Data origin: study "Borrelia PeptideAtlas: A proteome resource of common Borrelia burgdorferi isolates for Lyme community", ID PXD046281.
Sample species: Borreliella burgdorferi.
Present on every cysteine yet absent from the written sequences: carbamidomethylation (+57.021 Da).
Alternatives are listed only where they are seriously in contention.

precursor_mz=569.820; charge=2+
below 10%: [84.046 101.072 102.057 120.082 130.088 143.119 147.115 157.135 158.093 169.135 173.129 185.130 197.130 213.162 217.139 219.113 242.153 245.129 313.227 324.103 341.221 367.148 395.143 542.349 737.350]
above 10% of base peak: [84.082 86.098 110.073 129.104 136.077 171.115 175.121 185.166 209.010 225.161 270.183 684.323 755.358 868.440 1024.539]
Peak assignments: nothing assigned
Ranked matches: none found